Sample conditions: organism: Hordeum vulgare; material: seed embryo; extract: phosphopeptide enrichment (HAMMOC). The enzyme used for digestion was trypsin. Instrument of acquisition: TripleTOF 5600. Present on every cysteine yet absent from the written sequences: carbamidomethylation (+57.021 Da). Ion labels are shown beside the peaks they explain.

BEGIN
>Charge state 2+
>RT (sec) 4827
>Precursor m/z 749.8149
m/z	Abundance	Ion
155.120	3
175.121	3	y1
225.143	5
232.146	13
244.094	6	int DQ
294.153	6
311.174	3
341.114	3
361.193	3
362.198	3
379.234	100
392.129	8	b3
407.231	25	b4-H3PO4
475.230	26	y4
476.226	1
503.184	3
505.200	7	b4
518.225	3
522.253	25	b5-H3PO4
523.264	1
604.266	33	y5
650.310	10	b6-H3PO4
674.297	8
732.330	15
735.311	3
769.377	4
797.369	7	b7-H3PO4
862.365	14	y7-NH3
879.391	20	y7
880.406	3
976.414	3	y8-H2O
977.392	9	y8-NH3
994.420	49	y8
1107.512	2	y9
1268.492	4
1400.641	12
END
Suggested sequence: (-17.03)-QLS(+79.97)IDQFENEGR
Probability correct: 0.99
Molecular formula: C60H92N17O26P; Calculated monoisotopic mass: 1497.6137 Da; Error: +1.0 ppm; Order not fixed by the main ion series: Q1-S3, Q6-F7, N9-G11